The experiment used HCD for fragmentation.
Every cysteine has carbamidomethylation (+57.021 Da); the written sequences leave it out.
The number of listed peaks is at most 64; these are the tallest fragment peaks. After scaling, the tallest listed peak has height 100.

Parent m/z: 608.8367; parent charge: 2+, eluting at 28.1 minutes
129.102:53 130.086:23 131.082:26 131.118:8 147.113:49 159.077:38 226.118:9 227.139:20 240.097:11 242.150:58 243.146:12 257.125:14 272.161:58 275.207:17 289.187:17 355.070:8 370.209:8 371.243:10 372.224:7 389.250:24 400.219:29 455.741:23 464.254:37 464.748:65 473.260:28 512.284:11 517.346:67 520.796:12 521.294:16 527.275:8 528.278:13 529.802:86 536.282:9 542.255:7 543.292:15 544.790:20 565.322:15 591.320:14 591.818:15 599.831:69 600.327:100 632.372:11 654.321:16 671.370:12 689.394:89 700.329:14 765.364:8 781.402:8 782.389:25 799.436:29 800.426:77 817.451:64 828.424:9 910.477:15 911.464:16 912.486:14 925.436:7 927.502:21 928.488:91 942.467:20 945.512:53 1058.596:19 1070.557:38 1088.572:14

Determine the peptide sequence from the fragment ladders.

Charge 2+ and m/z 608.8367 put the neutral mass of the precursor at 1215.659 Da.

y series from the C-terminal end, starting value H2O + H+ (19.018):
y1 147.113: +128.095 = K
y2 275.207: +128.094 = K
y3 389.250: +114.043 = N
y4 517.346: +128.096 = K
y5 632.372: +115.026 = D
y6 689.394: +57.022 = G
y7 817.451: +128.057 = Q
y8 945.512: +128.061 = Q
y9 1058.596: +113.084 = L/I
MH+ minus the last y ion: 158.07 = a gap consistent with A + S, or G + T

From a start of one proton (1.007), the b ions read from the N-terminal end:
b2 159.077: +158.070 = a gap consistent with A + S, or G + T
b3 272.161: +113.084 = L/I
b4 400.219: +128.058 = Q
b5 528.278: +128.059 = Q
b7 700.329: +172.051 = a gap consistent with D + G
b8 828.424: +128.095 = K
b9 942.467: +114.043 = N
b10 1070.557: +128.090 = K
What is left from the last b ion to MH+ less water: 128.10 = K

Combined: <gap 158.070>LQQGDKNKK. These steps give only the mass of each gap. Mass does not tell L from I, so L stands for either.

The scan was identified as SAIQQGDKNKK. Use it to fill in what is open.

158.070: SA, 158.069 by calculation
The peptide's calculated mass is 1215.657 Da.

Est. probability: 99%
Assigned peaks: 129.102 [y1-H2O+]; 130.086 [y1-NH3+]; 131.082 [a2+]; 147.113 [y1+]; 159.077 [b2+]; 242.150 [int. IQ]; 243.146 [int. KN]; 257.125 [int. QQ]; 272.161 [b3+]; 275.207 [y2+]; 370.209 [int. IQQ]; 371.243 [y3-H2O+]; 372.224 [y3-NH3+]; 389.250 [y3+]; 400.219 [b4+]; 464.254 [y8-H2O++]; 464.748 [y8-NH3++]; 473.260 [y8++]; 517.346 [y4+]; 520.796 [y9-H2O++]; 521.294 [y9-NH3++]; 527.275 [b10-NH3++]; 528.278 [b5+]; 529.802 [y9++]; 565.322 [y10++]; 599.831 [parent-H2O++]; 600.327 [parent-NH3++]; 632.372 [y5+]; 689.394 [y6+]; 700.329 [b7+]; 799.436 [y7-H2O+]; 800.426 [y7-NH3+]; 817.451 [y7+]; 828.424 [b8+]; 925.436 [b9-NH3+]; 927.502 [y8-H2O+]; 928.488 [y8-NH3+]; 942.467 [b9+]; 945.512 [y8+]; 1058.596 [y9+]; 1070.557 [b10+]